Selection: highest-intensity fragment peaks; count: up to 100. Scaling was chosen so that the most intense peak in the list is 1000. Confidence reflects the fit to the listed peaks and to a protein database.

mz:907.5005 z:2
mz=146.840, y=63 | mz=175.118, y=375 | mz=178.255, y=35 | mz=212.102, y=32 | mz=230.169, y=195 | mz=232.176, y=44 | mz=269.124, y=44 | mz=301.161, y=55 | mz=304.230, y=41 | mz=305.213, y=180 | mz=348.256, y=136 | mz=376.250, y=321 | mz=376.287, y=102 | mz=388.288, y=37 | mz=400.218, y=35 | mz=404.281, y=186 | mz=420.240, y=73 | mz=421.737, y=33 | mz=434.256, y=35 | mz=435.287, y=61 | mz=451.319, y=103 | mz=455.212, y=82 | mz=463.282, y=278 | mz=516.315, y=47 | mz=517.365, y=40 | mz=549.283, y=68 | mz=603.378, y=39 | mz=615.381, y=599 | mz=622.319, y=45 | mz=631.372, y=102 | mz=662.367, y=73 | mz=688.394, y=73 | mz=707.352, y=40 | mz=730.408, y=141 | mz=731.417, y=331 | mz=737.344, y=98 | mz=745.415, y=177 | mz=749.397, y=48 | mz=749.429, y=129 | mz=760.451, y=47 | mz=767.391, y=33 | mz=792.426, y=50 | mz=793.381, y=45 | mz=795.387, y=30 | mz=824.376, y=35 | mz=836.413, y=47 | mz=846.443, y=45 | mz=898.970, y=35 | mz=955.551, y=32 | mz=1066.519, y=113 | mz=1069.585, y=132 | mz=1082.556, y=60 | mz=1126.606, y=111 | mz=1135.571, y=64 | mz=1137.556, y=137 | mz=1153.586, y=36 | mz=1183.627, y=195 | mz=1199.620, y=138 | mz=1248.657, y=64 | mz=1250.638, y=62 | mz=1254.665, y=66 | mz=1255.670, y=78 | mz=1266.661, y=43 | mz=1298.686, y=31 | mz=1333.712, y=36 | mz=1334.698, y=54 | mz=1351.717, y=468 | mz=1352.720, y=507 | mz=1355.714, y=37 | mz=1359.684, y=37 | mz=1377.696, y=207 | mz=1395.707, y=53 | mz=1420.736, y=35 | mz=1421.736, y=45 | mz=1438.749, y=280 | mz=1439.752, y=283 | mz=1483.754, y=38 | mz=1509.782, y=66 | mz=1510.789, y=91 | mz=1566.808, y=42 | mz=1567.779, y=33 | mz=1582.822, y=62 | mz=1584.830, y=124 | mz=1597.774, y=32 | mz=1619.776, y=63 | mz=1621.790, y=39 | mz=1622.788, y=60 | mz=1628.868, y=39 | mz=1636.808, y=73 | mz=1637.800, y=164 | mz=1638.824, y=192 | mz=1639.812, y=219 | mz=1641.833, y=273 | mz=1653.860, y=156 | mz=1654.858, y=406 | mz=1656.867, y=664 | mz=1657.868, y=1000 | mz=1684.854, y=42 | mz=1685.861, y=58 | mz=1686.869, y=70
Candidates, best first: {"(+304.21)-ASPAGGPLEDVVIER": 0.99}
PTMs: a TMTpro tag on the N-terminus
Molecular formula: C73[13C]7H133N19[15N]2O26
Theoretical neutral mass: 1812.9906 Da
Mass error: -2.3 ppm
Matched intensity: 42%
Protein: Peptidyl-prolyl cis-trans isomerase FKBP10 (FKBP10, Q96AY3)
Order not shown by the fragments: P7-L8, V12-E14
What each peak is:
y1	175.12
internal GGP	212.10
tag ion	305.21
a1	348.26
b1	376.25
y3-NH3	400.22
a2	435.29
internal PLED	455.21
b2	463.28
y4	516.32
a4	603.38
y5	615.38
b4	631.37
b5	688.39
y6	730.41
b6	745.42
b8	955.55
y9	1069.59
y10	1126.61
y11	1183.63
b10	1199.62
y12	1254.67
y12 isotope	1255.67
b11	1298.69
y13-H2O	1333.71
y13-NH3	1334.70
y13	1351.72
y13 isotope	1352.72
y14-H2O	1420.74
y14-H2O isotope	1421.74
y14	1438.75
y14 isotope	1439.75

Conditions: Sample source (organism): Homo sapiens. The peptides come from proteins digested with trypsin.